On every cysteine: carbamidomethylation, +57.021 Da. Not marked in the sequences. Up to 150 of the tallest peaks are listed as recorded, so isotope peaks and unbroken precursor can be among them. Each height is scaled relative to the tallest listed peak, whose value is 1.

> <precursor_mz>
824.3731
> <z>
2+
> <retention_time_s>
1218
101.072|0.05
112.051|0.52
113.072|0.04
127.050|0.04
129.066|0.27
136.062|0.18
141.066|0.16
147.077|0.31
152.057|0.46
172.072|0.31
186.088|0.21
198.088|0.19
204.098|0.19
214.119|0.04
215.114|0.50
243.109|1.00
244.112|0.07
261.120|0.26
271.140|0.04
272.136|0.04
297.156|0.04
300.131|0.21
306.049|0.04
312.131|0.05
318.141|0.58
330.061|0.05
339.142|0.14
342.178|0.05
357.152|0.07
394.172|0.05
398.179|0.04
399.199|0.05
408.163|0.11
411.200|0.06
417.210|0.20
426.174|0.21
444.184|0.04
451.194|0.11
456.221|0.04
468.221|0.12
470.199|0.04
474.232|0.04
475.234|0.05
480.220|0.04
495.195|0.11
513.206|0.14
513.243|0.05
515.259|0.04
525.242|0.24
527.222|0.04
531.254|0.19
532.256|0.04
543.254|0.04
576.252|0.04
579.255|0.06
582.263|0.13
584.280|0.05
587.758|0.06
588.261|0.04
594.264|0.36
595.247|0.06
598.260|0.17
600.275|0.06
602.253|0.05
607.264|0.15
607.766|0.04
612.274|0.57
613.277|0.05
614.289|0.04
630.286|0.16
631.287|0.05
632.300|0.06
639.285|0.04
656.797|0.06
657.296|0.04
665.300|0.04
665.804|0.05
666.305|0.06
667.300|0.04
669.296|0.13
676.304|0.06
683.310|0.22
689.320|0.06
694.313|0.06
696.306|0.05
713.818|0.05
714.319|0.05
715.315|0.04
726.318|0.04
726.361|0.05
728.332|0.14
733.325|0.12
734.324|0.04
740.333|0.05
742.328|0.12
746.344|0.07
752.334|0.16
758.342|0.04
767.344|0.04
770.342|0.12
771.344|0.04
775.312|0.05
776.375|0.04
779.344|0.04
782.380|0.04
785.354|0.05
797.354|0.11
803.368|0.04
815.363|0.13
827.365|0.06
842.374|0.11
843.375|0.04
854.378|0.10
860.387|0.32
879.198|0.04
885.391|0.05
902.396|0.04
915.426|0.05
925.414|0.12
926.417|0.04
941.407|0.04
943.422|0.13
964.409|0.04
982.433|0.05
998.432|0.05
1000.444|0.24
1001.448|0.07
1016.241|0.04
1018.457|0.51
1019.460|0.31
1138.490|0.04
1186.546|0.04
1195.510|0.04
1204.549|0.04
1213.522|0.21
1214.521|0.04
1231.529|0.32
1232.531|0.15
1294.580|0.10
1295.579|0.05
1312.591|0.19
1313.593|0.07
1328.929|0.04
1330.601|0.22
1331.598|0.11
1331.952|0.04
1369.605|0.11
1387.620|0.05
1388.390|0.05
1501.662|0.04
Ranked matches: {"GGGAGGSSVGTGGGGTGGVGGGAG": "99%"}
Elemental formula: C62H102N24O29; Error: +4.4 ppm; Protein: E3 ubiquitin-protein ligase RING1 (RING1, Q06587); Order not shown by the fragments: S8-V9, G10-T11, A23-G24
Fragment matches: 129.066 y2-H2O; 147.077 y2; 172.072 b3; 186.088 y3-H2O; 204.098 y3; 214.119 GGV internal; 215.114 a4; 243.109 b4; 244.112 b4 M+1; 261.120 y4; 271.140 GGVG internal; 272.136 a5; 300.131 b5; 318.141 y5; 339.142 b6-H2O; 357.152 b6; 417.210 y6; 426.174 b7-H2O; 444.184 b7; 474.232 y7; 513.206 b8-H2O; 531.254 y8; 532.256 y8 M+1; 612.274 b9-H2O; 613.277 b9-H2O M+1; 614.289 y9-H2O; 630.286 b9; 631.287 b9 M+1; 632.300 y9; 669.296 b10-H2O; 689.320 y10; 728.332 y11-H2O; 746.344 y11; 770.342 b11-H2O; 771.344 b11-H2O M+1; 785.354 y12-H2O; 803.368 y12; 815.363 precursor-H2O++; 827.365 b12-H2O; 842.374 y13-H2O; 843.375 y13-H2O M+1; 860.387 y13; 902.396 b13; 941.407 b14-H2O; 943.422 y14-H2O; 998.432 b15-H2O; 1000.444 y15-H2O; 1001.448 y15-H2O M+1; 1018.457 y15; 1019.460 y15 M+1; 1186.546 y17-H2O; 1204.549 y17; 1213.522 b18-H2O; 1214.521 b18-H2O M+1; 1231.529 b18; 1232.531 b18 M+1; 1312.591 b19-H2O; 1313.593 b19-H2O M+1; 1330.601 b19; 1331.598 b19 M+1; 1369.605 b20-H2O; 1387.620 b20; 1501.662 b22

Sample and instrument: Sampled organism(s): Homo sapiens. MS/MS fragmentation: HCD.